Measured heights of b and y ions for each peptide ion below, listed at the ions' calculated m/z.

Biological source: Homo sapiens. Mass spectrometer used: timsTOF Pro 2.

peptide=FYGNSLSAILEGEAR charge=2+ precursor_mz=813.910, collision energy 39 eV
311.139(96)[b2] 432.220(53)[y4] 482.203(58)[b4] 561.263(63)[y5] 569.235(96)[b5] 674.347(60)[y6] 682.320(14)[b6] 787.431(100)[y7] 858.468(61)[y8] 945.500(99)[y9]

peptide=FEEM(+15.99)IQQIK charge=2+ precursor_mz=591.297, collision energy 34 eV
260.197(70)[y2] 277.118(59)[b2] 388.255(100)[y3] 406.161(57)[b3] 516.314(78)[y4] 553.196(67)[b4] 629.398(64)[y5] 666.280(66)[b5] 776.433(83)[y6] 794.339(82)[b6]
905.476(74)[y7] 922.398(29)[b7] 1034.519(54)[y8]

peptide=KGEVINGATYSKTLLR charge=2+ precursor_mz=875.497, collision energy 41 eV
414.235(71)[b4] 527.319(31)[b5] 641.362(45)[b6] 698.383(77)[b7] 769.420(53)[b8] 981.573(100)[y8] 1052.610(39)[y9] 1109.631(39)[y10]

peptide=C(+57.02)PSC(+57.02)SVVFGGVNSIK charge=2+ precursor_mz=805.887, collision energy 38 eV
260.197(95)[y2] 345.123(100)[b3] 347.229(57)[y3] 461.272(68)[y4] 505.153(45)[b4] 560.340(53)[y5] 592.185(27)[b5] 674.383(93)[y7] 691.254(63)[b6] 790.322(55)[b7]
821.452(57)[y8] 920.520(42)[y9] 937.391(47)[b8] 1019.588(44)[y10] 1051.434(60)[b10] 1106.620(34)[y11] 1266.651(20)[y12]

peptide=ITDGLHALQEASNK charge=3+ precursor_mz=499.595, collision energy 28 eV
261.156(89)[y2] 419.225(70)[y4] 499.257(100)[y9^2] 584.309(61)[y11^2] 641.823(57)[y12^2] 676.326(31)[y6] 692.347(58)[y13^2] 708.367(50)[b7] 789.410(43)[y7] 860.447(31)[y8]
949.510(25)[b9] 997.506(52)[y9] 1110.590(34)[y10]